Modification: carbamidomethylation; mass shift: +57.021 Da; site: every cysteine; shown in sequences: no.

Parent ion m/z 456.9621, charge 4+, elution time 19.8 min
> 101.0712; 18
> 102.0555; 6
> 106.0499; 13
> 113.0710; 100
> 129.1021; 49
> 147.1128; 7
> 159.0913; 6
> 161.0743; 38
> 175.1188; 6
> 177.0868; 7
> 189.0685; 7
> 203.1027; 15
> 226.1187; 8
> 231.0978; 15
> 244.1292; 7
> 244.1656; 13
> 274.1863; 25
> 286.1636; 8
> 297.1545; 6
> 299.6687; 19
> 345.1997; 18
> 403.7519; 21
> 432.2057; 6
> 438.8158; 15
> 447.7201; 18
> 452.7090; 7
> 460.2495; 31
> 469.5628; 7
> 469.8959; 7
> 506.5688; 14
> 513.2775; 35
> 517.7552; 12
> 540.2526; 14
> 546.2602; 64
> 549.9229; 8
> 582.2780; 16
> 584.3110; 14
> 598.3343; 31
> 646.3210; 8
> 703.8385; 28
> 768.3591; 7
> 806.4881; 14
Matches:
- GMTEDKESEETKGEVR - high, 99%
Precursor error: -0.8 ppm | Matched intensity: 38% | Backbone bonds with an ion: 10 of 15 | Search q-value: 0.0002 | Source protein: Transmembrane protein (TGRH88_066350, A0A7J6JXJ8) | Species: Toxoplasma gondii | Measured neutral mass: 1823.819 Da
Marked peaks: 102.0555 -> immonium E, 161.0743 -> a2, 175.1188 -> y1, 189.0685 -> b2, 274.1863 -> y2, 286.1636 -> y5-NH3++, 345.1997 -> y6++, 452.7090 -> precursor-NH3++++, 460.2495 -> y4, 469.5628 -> y12+++, 469.8959 -> y12+++ iso1, 517.7552 -> y9++, 546.2602 -> y14+++, 582.2780 -> y10++, 646.3210 -> y11++, 703.8385 -> y12++, 768.3591 -> y13++

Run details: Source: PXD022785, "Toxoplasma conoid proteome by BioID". Sample: Toxoplasma gondii RH. Cleaved with trypsin. Instrument | Q Exactive.